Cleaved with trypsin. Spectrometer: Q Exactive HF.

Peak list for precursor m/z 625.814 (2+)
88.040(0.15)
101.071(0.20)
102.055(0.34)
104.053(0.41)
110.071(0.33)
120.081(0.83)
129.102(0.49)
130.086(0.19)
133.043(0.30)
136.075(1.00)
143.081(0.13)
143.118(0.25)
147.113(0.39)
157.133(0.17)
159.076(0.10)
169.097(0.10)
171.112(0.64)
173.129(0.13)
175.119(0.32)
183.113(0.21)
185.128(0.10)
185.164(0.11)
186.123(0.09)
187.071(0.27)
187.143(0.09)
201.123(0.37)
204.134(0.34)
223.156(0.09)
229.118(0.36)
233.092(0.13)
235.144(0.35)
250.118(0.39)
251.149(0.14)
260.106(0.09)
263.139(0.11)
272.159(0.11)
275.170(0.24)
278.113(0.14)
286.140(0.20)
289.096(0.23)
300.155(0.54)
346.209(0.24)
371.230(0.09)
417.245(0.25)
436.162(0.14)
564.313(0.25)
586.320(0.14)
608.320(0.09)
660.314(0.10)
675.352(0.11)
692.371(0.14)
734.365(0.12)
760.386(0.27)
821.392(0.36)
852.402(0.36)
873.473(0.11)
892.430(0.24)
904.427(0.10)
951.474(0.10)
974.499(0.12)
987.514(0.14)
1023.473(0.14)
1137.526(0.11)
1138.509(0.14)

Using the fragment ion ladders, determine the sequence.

The precursor, m/z 625.814 with charge state 2+, has neutral mass 1249.613 Da.

y ions, from the C-terminus, starting at water plus a proton (19.018):
y1 147.113: +128.095 = K
y2 204.134: +57.021 = G
y3 275.170: +71.036 = A
y4 346.209: +71.039 = A
y5 417.245: +71.036 = A
y6 564.313: +147.068 = F
y7 692.371: +128.058 = Q
y8 852.402: +160.031 = C(+57.02)
y9 951.474: +99.072 = V
y11 1137.526: +186.052 = a gap, perhaps A + D, or E + G
Intact peptide (MH+) less the final y ion: 113.09 = L/I

b ladder, starting at 1.007 for a proton, read from the N-terminus:
b2 171.112: +170.105 = a gap, perhaps A + V, or G + L/I
b3 300.155: +129.043 = E

Between the cleavages of b 171.112 and y 1137.526, by the precursor mass: 57.01 = G

Spectrum assigned to IGEVC[+57.0215]QFAAAGK (calc. 1249.613 Da). Telling L from I takes more than these masses.

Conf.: 99%
Identified fragments: imm Q at 101.07, imm E at 102.06, imm F at 120.08, y1-H2O at 129.10, y1-NH3 at 130.09, imm C(cam) at 133.04, a2 at 143.12, y1 at 147.11, b2 at 171.11, y2-H2O at 186.12, y2 at 204.13, a3 at 272.16, y3 at 275.17, internal GEV at 286.14, b3 at 300.16, y4 at 346.21, y5 at 417.25, internal C[+57.0215]QF at 436.16, y6 at 564.31, y7 at 692.37, y8 at 852.40, y9 at 951.47, y11 at 1137.53